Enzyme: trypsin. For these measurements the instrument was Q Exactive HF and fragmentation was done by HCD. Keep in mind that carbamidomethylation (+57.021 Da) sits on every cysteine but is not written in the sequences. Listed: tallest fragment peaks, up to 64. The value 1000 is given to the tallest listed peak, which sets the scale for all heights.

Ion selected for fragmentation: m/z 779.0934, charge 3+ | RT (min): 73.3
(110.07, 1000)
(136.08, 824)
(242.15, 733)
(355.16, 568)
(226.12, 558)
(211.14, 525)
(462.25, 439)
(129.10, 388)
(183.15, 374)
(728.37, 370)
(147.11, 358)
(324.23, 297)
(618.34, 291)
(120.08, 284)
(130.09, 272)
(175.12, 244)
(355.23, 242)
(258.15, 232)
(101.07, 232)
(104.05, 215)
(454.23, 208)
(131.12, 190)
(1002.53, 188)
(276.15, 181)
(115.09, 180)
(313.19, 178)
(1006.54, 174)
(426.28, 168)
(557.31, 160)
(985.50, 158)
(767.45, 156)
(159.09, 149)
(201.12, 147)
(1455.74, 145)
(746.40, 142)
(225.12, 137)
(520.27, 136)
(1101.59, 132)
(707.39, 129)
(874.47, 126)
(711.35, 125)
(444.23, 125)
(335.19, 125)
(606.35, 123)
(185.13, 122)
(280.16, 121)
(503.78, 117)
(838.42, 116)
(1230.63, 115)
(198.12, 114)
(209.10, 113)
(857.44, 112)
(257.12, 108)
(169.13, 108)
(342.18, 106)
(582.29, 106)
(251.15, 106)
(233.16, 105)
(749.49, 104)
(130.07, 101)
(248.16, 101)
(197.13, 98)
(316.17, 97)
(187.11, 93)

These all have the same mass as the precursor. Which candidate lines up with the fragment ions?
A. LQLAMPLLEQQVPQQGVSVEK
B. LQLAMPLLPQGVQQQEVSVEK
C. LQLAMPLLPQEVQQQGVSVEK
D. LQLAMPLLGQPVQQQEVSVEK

Choose C, LQLAMPLLPQEVQQQGVSVEK.

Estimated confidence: very strong, 99%
Annotation:
m/z 101.07: imm(Q)
m/z 104.05: imm(M)
m/z 129.10: y1-H2O
m/z 130.09: y1-NH3
m/z 147.11: y1
m/z 225.12: b2-NH3
m/z 242.15: b2
m/z 258.15: y2-H2O
m/z 276.15: y2
m/z 313.19: internal QLA
m/z 316.17: internal LAM
m/z 324.23: internal PLL
m/z 342.18: internal MPL
m/z 355.16: internal PQE
m/z 355.23: b3
m/z 444.23: internal QLAM
m/z 454.23: internal PQEV
m/z 462.25: y4
m/z 557.31: b5
m/z 582.29: internal PQEVQ
m/z 618.34: y6
m/z 728.37: y13 2+
m/z 746.40: y7
m/z 767.45: b7
m/z 857.44: y8-NH3
m/z 874.47: y8
m/z 985.50: y9-NH3
m/z 1002.53: y9
m/z 1101.59: y10
m/z 1230.63: y11
m/z 1455.74: y13